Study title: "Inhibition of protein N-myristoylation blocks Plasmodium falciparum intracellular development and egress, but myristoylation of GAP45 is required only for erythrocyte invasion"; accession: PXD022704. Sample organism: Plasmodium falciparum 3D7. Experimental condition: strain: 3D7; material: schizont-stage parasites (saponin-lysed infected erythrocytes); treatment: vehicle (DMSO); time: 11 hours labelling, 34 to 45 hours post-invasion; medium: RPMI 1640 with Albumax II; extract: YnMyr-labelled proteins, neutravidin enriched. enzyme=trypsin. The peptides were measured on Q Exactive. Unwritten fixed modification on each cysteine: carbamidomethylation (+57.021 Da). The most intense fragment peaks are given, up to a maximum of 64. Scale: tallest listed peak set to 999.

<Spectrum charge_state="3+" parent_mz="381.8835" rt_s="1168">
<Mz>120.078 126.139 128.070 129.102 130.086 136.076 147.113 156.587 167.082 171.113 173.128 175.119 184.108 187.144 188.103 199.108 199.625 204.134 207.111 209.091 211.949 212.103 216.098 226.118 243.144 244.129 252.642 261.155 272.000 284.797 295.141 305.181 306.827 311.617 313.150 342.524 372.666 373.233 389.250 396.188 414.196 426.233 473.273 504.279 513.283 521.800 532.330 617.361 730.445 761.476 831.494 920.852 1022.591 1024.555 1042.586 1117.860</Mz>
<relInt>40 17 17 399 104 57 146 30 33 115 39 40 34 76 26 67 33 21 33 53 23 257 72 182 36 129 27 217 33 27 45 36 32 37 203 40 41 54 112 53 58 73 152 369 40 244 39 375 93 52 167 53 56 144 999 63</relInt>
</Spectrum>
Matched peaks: 147.113 -> y1, 261.155 -> y2, 389.250 -> y3, 504.279 -> y4, 252.642 -> y4²⁺, 617.361 -> y5, 730.445 -> y6, 831.494 -> y7, 473.273 -> y8²⁺, 1042.586 -> y9, 521.800 -> y9²⁺, 199.108 -> b2, 313.150 -> b3, 414.196 -> b4, 129.102 -> y1-H2O, 130.086 -> y1-NH3, 243.144 -> y2-H2O, 244.129 -> y2-NH3, 513.283 -> y9-NH3²⁺, 295.141 -> b3-H2O, 396.188 -> b4-H2O, 171.113 -> a2, 184.108 -> int(PN-CO), 188.103 -> int(NT-CO), 212.103 -> int(PN), 216.098 -> int(NT), 426.233 -> int(PNTL)
Rank 1: TPNTLLDKNK
Assignment confidence: 99%
Precursor mass error: -0.8 ppm
Cleavages seen: 9 of 9
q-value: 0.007
Protein: Merozoite surface protein 1 (MSP1, Q8I0U8)
Organism: Plasmodium falciparum
Neutral mass: 1142.629 Da
Specificity: one end was not made by the enzyme
Order not shown by the fragments: none